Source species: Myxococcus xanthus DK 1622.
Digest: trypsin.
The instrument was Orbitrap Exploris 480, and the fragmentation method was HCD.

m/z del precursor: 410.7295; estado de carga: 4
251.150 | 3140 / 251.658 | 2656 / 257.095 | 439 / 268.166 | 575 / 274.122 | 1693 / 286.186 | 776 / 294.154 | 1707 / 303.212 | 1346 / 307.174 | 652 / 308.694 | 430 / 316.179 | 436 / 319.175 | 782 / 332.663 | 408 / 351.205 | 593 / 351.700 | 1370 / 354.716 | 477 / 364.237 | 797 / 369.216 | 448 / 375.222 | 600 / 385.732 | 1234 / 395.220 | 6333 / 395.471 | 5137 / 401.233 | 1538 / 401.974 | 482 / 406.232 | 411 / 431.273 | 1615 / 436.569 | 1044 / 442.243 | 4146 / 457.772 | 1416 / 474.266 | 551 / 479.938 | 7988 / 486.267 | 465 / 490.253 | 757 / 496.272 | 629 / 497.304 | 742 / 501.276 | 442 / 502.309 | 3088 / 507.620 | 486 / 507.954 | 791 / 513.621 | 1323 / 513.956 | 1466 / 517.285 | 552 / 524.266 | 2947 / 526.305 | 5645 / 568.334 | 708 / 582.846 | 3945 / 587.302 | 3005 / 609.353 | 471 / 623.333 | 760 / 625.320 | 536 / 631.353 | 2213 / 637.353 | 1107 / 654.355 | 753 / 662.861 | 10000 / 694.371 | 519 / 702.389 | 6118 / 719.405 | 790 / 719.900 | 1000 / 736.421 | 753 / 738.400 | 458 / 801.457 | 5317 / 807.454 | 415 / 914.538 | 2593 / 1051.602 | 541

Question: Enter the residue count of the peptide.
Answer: Residues: 14.

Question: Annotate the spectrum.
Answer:
- 303.212: y2 +KR
- 431.273: y3 +Q
- 502.309: y4 +A
- 251.658: y4^2
- 631.353: y5 +E
- 316.179: y5^2
- 702.389: y6 +A
- 351.700: y6^2
- 801.457: y7 +V
- 401.233: y7^2
- 914.538: y8 +I
- 457.772: y8^2
- 1051.602: y9 +H
- 526.305: y9^2
- 351.205: y9^3
- 582.846: y10^2 +L
- 662.861: y11^2 +C(cam)
- 442.243: y11^3
- 719.405: y12^2 +L
- 479.938: y12^3
- 513.621: y13^3 +T
- 286.186: y2-NH3
- 307.174: y5-H2O^2
- 654.355: y11-NH3^2
- 496.272: b9-H2O^2
- 251.150: internal LH
- 274.122: internal LC(cam)
- 364.237: internal LHI
- 524.266: internal LC(cam)LH
- 513.956: y13^3+i
- 719.900: y12^2+i

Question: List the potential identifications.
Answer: TTLC(cam)LHIVAEAQKR
ID confidence: 99%
Alternative assignments: n/a